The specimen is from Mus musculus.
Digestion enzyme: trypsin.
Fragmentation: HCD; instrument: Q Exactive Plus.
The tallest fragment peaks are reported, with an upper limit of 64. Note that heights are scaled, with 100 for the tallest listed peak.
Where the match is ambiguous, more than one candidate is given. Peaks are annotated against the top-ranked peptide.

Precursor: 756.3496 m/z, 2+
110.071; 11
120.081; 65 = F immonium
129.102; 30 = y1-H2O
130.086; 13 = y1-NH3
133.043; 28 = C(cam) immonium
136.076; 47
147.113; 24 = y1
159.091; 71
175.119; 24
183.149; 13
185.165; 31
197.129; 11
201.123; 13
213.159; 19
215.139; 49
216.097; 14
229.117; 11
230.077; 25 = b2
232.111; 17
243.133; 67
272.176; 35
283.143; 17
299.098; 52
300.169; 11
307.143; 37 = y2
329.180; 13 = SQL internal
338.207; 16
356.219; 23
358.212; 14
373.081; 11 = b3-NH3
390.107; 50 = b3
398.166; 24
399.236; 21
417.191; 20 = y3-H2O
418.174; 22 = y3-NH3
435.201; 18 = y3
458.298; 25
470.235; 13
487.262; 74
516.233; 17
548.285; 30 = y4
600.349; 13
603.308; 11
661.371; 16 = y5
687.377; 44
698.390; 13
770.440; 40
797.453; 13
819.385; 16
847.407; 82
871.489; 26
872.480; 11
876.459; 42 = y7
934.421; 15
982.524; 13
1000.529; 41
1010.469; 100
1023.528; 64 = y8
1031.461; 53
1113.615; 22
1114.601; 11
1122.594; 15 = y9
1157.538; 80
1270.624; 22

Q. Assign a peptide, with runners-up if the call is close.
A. NDC[Carbamidomethyl]VFSQLLQC[Carbamidomethyl]K
Confidence: 99%
Likely interfering peptide: LVGQGATAVLLDVPDSEGEAQAK/3 at m/z 756.73, with b2 213.16, y6 603.31, b9 797.45, y8 819.39, y10 1031.46